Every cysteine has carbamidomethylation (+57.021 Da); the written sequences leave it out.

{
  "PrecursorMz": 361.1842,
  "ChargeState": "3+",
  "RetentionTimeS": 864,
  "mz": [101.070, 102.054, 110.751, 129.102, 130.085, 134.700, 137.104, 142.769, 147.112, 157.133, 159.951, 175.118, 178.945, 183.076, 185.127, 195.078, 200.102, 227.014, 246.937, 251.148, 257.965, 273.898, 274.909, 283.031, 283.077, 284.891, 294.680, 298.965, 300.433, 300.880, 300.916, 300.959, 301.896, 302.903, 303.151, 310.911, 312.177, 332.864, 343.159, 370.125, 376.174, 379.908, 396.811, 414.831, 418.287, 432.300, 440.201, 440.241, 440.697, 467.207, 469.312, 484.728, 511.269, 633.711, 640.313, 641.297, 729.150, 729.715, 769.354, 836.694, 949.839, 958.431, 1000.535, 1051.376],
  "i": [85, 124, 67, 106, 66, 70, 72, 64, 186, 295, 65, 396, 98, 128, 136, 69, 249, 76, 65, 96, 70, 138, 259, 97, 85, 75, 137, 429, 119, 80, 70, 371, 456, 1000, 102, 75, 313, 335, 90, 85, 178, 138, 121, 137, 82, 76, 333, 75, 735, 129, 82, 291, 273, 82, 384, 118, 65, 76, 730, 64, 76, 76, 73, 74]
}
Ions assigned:
175.118,y1
312.177,y2
511.269,y4
640.313,y5
769.354,y6
484.728,y8²⁺
185.127,b2
376.174,y6-H2O²⁺
440.201,y7-H2O²⁺
440.697,y7-NH3²⁺
157.133,a2
101.070,imm Q
102.054,imm E
Potential peptides:
  LAQEEAQHR (prob. 0.99)
PTMs: none
Formula: C44H72N16O16
Monoisotopic mass: 1080.5312 Da
Share of listed intensity explained: 38%
Protein: Alanine--tRNA ligase, mitochondrial (AARS2, Q5JTZ9)
Species: Homo sapiens
Neutral mass: 1080.531 Da
Stretches of unproven order: A6-Q7

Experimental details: Origin (species): Homo sapiens. The digest was prepared with trypsin. For these spectra the fragmentation method was HCD.